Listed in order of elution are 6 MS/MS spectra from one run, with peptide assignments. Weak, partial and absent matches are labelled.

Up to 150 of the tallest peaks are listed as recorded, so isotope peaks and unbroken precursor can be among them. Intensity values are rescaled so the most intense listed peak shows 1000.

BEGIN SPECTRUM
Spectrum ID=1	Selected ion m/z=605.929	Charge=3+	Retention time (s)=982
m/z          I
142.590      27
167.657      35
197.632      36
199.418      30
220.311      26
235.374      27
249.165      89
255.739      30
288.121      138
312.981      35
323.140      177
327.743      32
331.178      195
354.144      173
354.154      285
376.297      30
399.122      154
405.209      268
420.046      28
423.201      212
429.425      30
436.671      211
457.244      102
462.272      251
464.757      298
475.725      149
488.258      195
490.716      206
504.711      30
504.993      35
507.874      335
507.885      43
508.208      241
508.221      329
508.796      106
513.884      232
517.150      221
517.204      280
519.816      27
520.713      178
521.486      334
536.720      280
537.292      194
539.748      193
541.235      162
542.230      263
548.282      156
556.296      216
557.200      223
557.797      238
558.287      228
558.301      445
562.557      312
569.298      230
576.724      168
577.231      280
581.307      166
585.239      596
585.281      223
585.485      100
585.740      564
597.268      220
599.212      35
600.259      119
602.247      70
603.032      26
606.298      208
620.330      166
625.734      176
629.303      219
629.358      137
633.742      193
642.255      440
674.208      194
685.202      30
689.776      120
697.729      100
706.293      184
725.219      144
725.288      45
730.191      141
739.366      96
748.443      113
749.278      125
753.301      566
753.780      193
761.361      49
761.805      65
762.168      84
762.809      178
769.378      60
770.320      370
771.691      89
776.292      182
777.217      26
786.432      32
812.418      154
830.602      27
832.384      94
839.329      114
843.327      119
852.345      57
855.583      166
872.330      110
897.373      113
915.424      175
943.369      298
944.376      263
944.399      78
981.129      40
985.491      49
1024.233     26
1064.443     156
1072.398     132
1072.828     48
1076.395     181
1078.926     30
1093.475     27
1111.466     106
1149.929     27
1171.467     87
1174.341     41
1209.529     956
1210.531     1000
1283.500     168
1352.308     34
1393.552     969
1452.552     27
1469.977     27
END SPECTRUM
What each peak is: 629.303 is y5, 872.330 is y6, 436.671 is y6(2+), 943.369 is y7, 1072.398 is y8, 536.720 is y8(2+), 585.239 is y9(2+), 1283.500 is y10, 642.255 is y10(2+), 770.320 is y12(2+), 513.884 is y12(3+), 405.209 is b3, 706.293 is b11(2+), 576.724 is y9-NH3(2+), 633.742 is y10-NH3(2+), 761.805 is y12-NH3(2+), 843.327 is y13-NH3(2+), 1393.552 is b11-H2O, 249.165 is a2, 600.259 is precursor-NH3(3+), 585.740 is y9(2+) M+1, 944.376 is y7 M+1
Possible identities:
- IYQQNPEAY[Phospho]SHTER, 0.99
Modifications: phosphorylation on Y9; Intensity explained: 27%; Backbone bonds with an ion: 9 of 13; Organism: Homo sapiens

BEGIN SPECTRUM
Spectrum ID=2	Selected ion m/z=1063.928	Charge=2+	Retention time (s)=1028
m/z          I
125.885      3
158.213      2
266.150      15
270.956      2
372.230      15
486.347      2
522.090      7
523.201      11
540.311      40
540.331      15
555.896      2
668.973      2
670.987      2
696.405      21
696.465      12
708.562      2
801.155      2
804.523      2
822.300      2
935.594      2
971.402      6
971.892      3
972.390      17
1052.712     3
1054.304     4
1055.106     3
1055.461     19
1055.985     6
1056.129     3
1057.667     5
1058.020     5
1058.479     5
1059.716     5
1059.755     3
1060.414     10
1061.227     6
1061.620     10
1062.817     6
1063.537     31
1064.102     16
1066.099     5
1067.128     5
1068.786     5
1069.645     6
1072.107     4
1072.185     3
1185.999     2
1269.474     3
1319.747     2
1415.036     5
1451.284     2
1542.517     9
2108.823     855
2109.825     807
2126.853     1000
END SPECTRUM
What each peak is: 372.230 is y3, 540.311 is y5, 696.405 is y7, 971.402 is y17(2+), 2126.853 is precursor
Possible identities:
- QGSEHTY[Phospho]ESC[Carbamidomethyl]GDGVPAPQK, 0.35
- QGSEHTYES[Phospho]C[Carbamidomethyl]GDGVPAPQK, 0.10
- QGS[Phospho]EHTYESC[Carbamidomethyl]GDGVPAPQK, 0.05
- none of these, 0.50

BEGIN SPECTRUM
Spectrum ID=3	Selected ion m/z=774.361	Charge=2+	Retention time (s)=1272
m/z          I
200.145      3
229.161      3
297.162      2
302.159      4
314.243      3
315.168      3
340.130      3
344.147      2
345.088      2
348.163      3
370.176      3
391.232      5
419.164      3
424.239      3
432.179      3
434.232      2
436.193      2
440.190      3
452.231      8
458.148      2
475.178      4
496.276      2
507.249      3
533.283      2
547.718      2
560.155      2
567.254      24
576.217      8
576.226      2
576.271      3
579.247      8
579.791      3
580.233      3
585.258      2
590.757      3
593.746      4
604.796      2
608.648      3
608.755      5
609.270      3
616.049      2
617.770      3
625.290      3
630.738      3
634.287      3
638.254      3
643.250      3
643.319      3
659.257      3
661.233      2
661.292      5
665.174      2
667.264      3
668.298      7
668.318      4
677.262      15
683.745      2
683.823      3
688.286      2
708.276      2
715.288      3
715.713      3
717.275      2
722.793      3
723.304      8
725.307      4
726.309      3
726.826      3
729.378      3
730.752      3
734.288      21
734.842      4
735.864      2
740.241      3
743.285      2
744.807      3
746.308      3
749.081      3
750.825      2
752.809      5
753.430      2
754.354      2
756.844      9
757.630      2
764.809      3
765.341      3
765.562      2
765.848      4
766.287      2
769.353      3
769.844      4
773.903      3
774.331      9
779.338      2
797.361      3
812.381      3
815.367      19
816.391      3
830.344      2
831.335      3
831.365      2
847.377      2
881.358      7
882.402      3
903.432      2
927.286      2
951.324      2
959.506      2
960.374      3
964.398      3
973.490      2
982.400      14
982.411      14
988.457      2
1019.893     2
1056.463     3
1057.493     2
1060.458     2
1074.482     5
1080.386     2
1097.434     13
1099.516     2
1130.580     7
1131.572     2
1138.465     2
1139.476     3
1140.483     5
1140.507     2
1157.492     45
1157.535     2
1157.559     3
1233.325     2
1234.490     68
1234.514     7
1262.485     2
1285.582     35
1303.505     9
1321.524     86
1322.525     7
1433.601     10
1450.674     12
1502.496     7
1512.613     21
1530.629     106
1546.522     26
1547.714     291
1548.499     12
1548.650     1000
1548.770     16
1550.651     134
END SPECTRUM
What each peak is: 830.344 is y6, 1157.492 is y9, 579.247 is y9(2+), 1285.582 is y10, 391.232 is b3, 1130.580 is b10, 715.288 is y5-H2O, 1139.476 is y9-H2O, 1140.483 is y9-NH3, 634.287 is y10-H2O(2+), 683.823 is y11-H2O(2+), 765.341 is precursor-H2O(2+), 765.848 is precursor-NH3(2+), 1547.714 is precursor
Possible identities:
- YVKPTEPVTDY[Phospho]R, 0.30
- YVKPTEPVT[Phospho]DYR, 0.15
- YVKPT[Phospho]EPVTDYR, 0.10
- none of these, 0.45

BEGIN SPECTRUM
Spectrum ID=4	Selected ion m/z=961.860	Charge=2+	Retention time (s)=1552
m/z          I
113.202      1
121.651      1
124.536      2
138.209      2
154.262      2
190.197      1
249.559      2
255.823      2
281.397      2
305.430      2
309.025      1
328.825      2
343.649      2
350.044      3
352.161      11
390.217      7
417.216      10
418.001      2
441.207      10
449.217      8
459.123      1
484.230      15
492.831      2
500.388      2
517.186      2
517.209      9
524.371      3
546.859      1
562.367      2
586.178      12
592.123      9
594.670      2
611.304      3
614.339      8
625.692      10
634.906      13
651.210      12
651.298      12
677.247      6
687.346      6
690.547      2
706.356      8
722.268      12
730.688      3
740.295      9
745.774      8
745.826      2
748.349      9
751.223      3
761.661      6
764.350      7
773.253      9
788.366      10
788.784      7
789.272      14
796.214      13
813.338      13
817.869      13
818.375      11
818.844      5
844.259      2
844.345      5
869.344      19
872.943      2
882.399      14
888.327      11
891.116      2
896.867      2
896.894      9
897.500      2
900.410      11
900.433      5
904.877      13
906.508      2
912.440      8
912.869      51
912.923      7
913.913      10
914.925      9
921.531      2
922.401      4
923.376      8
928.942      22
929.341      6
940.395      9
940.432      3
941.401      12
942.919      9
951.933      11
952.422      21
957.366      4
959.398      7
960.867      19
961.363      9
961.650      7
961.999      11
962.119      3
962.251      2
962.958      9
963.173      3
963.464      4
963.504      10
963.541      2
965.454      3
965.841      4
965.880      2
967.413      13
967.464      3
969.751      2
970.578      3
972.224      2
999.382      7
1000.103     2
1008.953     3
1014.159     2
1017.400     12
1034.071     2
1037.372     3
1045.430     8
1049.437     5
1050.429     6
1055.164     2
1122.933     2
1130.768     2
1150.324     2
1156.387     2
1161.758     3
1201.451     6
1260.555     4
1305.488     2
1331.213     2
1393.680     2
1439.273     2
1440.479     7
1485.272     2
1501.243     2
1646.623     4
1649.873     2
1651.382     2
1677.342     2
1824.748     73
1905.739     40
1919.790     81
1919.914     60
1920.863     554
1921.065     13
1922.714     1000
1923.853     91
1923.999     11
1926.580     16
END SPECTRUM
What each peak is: 390.217 is y3, 1201.451 is y8, 788.784 is y11(2+), 888.327 is y13(2+), 484.230 is b4, 722.268 is b6, 869.344 is b7, 1037.372 is y7-NH3, 900.410 is b8-H3PO4, 912.869 is precursor-H3PO4(2+), 1922.714 is precursor
Possible identities:
- FAQHGT[Phospho]FEY[Phospho]EYSQR, 0.55
- FAQHGT[Phospho]FEYEYS[Phospho]QR, 0.15
- FAQHGT[Phospho]FEYEY[Phospho]SQR, 0.15
- none of these, 0.15
Organism: Homo sapiens

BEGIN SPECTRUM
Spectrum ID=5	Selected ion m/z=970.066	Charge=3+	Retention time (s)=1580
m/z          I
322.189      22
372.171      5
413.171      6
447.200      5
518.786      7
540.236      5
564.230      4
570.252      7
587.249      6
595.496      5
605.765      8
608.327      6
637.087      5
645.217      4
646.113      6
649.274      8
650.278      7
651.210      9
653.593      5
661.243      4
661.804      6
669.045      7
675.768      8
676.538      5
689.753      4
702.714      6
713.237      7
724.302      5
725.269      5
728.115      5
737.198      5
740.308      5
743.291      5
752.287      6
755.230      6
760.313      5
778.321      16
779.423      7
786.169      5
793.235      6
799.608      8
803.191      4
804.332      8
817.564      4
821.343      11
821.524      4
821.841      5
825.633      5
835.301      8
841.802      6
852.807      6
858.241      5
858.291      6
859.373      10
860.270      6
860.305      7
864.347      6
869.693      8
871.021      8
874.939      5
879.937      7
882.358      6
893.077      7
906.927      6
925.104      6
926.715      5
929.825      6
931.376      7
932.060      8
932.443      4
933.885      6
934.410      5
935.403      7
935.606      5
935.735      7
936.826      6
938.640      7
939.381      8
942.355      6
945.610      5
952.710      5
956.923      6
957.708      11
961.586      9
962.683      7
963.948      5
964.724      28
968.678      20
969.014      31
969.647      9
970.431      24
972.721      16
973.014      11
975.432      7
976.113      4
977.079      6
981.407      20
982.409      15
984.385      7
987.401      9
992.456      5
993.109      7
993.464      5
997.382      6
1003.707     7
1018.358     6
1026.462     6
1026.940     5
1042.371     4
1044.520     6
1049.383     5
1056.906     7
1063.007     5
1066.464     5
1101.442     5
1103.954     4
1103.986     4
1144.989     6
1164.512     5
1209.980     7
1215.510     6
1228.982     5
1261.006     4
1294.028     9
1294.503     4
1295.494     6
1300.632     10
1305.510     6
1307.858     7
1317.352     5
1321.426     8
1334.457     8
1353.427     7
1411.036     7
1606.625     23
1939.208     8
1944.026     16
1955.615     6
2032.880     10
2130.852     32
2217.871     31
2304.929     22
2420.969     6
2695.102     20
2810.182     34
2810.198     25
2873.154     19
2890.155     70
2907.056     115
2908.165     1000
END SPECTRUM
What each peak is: 322.189 is y2, 605.765 is y10(2+), 649.274 is y11(2+), 821.343 is y14(2+), 933.885 is y16(2+), 2130.852 is y18, 2217.871 is y19, 2304.929 is y20, 1209.980 is y21(2+), 778.321 is b8, 1042.371 is b10, 2032.880 is y18-H3PO4, 1056.906 is y18-H2O(2+), 1103.986 is y20-H3PO4(2+), 1295.494 is y23-NH3(2+), 760.313 is b8-H2O, 2908.165 is precursor, 821.841 is y14(2+) M+1
Possible identities:
- VDSSTNSSPS[Phospho]PQQSESLS[Phospho]PAHTSDFR, 0.25
- VDSSTNSSPS[Phospho]PQQSESLSPAHTS[Phospho]DFR, 0.10
- VDSSTNSSPS[Phospho]PQQSESLSPAHT[Phospho]SDFR, 0.05
- VDSSTNSSPS[Phospho]PQQSES[Phospho]LSPAHTSDFR, 0.05
- none of these, 0.55

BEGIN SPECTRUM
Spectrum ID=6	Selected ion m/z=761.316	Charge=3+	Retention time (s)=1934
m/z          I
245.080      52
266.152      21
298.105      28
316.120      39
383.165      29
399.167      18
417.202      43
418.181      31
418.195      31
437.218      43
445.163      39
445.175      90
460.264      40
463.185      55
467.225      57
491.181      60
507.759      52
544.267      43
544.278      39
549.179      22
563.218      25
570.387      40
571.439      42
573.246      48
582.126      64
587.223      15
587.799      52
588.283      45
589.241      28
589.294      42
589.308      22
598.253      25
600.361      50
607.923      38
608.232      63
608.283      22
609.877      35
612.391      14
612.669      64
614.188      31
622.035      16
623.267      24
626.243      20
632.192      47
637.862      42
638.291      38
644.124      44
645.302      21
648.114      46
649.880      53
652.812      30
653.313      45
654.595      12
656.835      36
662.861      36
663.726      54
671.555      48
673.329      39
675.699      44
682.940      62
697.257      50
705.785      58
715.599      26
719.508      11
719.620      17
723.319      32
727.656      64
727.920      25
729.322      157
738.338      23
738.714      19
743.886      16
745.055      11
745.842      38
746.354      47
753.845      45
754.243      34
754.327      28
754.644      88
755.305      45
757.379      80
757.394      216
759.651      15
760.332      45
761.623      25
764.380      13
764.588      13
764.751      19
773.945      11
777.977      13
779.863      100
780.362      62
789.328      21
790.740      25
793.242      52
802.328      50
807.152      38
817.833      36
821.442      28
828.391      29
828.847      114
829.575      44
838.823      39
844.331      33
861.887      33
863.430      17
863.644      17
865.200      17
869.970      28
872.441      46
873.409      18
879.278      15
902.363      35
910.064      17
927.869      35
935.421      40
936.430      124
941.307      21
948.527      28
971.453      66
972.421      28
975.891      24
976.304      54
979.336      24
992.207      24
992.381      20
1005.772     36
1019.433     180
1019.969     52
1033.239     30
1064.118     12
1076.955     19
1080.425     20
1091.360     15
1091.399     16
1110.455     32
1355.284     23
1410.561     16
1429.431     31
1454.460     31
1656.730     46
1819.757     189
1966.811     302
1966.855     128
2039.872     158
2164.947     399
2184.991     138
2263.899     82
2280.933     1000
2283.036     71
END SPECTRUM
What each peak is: 589.294 is y5, 757.379 is y7, 544.267 is y10(2+), 587.799 is y11(2+), 828.847 is y14(2+), 1819.757 is y15, 1966.811 is y16, 1019.433 is y17(2+), 1076.955 is y18(2+), 245.080 is b2, 316.120 is b3, 463.185 is b4, 626.243 is b5, 793.242 is b6, 979.336 is b7, 975.891 is b16(2+), 779.863 is y14-H3PO4(2+), 298.105 is b3-H2O, 445.175 is b4-H2O, 608.232 is b5-H2O, 697.257 is b11-NH3(2+), 838.823 is b14-NH3(2+), 598.253 is a5, 755.305 is precursor-H2O(3+), 418.195 is int SSKD, 780.362 is y14-H3PO4(2+) M+1
Possible identities:
- EDAFYS[Phospho]WESSKDPAEQQGK, 0.70
- EDAFYSWES[Phospho]SKDPAEQQGK, 0.20
- EDAFYSWESS[Phospho]KDPAEQQGK, 0.05
Organism: Homo sapiens

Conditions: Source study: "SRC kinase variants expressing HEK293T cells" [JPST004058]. Taxon: Homo sapiens. The enzyme used for digestion was trypsin.